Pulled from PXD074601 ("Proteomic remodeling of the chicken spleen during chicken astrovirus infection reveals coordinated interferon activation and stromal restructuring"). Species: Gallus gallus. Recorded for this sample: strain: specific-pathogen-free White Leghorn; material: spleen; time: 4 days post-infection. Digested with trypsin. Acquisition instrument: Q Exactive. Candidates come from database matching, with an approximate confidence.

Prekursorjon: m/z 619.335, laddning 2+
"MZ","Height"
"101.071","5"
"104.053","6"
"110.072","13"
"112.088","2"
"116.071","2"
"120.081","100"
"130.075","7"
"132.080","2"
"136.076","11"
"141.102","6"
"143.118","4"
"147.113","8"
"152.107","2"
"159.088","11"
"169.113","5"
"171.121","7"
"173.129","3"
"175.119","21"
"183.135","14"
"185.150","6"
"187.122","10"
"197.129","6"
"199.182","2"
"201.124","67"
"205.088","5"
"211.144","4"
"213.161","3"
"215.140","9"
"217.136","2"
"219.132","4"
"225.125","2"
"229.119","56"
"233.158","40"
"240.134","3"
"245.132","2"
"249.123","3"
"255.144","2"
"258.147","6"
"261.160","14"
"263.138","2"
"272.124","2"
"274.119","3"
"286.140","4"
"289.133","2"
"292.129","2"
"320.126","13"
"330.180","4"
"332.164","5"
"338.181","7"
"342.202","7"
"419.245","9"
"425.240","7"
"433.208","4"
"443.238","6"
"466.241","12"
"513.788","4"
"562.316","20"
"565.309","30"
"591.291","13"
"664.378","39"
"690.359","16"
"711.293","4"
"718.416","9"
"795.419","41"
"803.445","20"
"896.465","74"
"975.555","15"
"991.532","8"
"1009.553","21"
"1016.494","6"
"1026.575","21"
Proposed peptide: DLLTMVVQYR
Estimated confidence: 99%
PTMs: none | Calculated mass: 1236.6536 Da | Backbone bonds with an ion: 8 of 9 | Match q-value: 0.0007 | Source protein: Astrocytic phosphoprotein PEA-15 (LOC107049501, A0A3Q2UPE8) | Organism: Gallus gallus | Precursor neutral mass: 1236.655 Da | Residues whose order the peaks leave open: D1-L2
Marked peaks: 896.465 = y7; 201.124 = a2; 229.119 = b2; 795.419 = y6; 664.378 = y5; 565.309 = y4; 175.119 = y1; 1009.553 = y8; 466.241 = y3; 136.076 = Imm-Y; 215.140 = internal LT; 991.532 = y8-H2O; 338.181 = y2; 425.240 = b4-H2O; 342.202 = b3; 104.053 = Imm-M; 197.129 = internal LT-H2O; 332.164 = internal TMV; 101.071 = Imm-Q; 292.129 = internal QY; 112.088 = Imm-R-NH3